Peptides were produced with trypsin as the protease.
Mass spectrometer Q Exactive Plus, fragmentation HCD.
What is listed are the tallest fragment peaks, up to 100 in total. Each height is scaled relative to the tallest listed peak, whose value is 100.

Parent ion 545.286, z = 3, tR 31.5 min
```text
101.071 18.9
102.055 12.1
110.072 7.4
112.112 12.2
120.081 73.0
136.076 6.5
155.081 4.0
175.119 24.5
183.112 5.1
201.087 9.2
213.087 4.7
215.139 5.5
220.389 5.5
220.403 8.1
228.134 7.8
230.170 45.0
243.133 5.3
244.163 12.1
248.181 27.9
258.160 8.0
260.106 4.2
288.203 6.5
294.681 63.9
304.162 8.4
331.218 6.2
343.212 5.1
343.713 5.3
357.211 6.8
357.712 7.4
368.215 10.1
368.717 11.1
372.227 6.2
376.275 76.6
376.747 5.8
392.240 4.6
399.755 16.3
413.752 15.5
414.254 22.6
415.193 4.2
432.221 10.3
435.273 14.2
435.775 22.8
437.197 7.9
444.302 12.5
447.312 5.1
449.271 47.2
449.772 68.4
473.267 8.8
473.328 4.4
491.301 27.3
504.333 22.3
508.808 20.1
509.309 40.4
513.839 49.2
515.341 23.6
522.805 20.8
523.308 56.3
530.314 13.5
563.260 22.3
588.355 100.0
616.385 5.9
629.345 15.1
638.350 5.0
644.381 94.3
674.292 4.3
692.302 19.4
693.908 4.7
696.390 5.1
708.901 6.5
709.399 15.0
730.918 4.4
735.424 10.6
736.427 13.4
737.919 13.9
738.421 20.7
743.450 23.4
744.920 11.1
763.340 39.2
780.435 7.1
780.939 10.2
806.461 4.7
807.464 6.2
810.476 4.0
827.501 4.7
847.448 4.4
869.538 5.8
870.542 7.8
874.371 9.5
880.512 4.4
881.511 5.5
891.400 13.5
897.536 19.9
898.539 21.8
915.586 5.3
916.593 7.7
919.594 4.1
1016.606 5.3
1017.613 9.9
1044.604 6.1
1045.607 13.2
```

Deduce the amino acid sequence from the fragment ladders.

At charge 3+, a precursor m/z of 545.286 gives a neutral mass of 1632.836 Da.

Reading the y ions from the C-terminus, with water plus a proton (19.018) as the start:
y1 175.119: +156.101 = R
y2 304.162: +129.043 = E
y3 432.221: +128.059 = Q
y4 563.260: +131.039 = M
y5 692.302: +129.042 = E
y6 763.340: +71.038 = A
y7 891.400: +128.060 = Q
The last y ion falls 742.44 short of MH+, which corresponds to residues left unassigned

b ions read from the N-terminal end; the starting point is a proton (1.007):
b1 331.218: +330.211 = T with the terminal +229.16
b2 444.302: +113.084 = L/I
b3 515.341: +71.039 = A
b4 644.381: +129.040 = E
b5 743.450: +99.069 = V

The matched peptide reads [TMT6plex]-TIAEVQAEMQER and has a calculated mass of 1632.834 Da. Note that the steps do not separate L from I.

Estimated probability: 99%
Peak annotations:
* 175.119 = y1
* 304.162 = y2
* 432.221 = y3
* 563.260 = y4
* 692.302 = y5
* 763.340 = y6
* 891.400 = y7
* 331.218 = b1
* 444.302 = b2
* 515.341 = b3
* 644.381 = b4
* 743.450 = b5
* 415.193 = y3-NH3
* 674.292 = y5-H2O
* 874.371 = y7-NH3
* 437.197 = y7-H2O^2
* 616.385 = a4
* 101.071 = Q immonium
* 102.055 = E immonium
* 230.170 = whole tag